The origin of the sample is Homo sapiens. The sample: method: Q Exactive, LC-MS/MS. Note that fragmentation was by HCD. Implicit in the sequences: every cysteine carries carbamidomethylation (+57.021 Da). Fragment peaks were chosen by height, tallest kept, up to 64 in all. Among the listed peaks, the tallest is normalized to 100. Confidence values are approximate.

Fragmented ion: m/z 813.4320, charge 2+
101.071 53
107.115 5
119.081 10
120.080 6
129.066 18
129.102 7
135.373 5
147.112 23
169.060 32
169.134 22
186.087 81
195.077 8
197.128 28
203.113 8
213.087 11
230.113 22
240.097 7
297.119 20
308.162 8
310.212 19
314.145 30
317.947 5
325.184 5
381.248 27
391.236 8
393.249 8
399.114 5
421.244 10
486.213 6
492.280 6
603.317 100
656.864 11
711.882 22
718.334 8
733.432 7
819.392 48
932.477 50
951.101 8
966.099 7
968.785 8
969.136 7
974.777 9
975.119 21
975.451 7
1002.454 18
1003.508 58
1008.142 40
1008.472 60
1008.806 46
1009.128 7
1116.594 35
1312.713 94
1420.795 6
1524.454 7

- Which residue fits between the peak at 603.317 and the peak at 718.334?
  A gap of 115.017 fits aspartate (D), residue mass 115.027.

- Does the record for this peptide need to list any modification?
  Modifications to report: none.

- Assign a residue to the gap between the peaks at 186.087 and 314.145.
  Here the gap is 128.058, a match for glutamine (Q) with its residue mass of 128.059.

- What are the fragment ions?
  101.071 (imm(Q)), 129.102 (y1-H2O), 147.112 (y1), 169.060 (b2-NH3), 169.134 (int PV-CO), 186.087 (b2), 197.128 (int PV), 213.087 (int DP), 297.119 (b3-NH3), 310.212 (int PVL), 314.145 (b3), 325.184 (int QPV), 381.248 (int PVLA), 391.236 (y3), 603.317 (y5), 656.864 (y12++), 711.882 (y13-H2O++), 718.334 (y6), 819.392 (y7), 932.477 (y8), 1003.508 (y9), 1116.594 (y10), 1312.713 (y12)

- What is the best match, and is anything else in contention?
  GQQPVLAITDPDMIK
Match probability: 99%
Also possible: nothing close

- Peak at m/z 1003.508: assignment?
  m/z 1003.508 is y9: the last 9 residues (AITDPDMIK), charge 1+.

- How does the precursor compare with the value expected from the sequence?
  That is an error of 0.0 ppm, since the calculated m/z is 813.4320.

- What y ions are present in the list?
  y1, y3, y5, y6, y7, y8, y9, y10 and y12.

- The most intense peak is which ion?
  m/z 603.317 is labelled y5, which refers to the last 5 residues (PDMIK), charge 1+.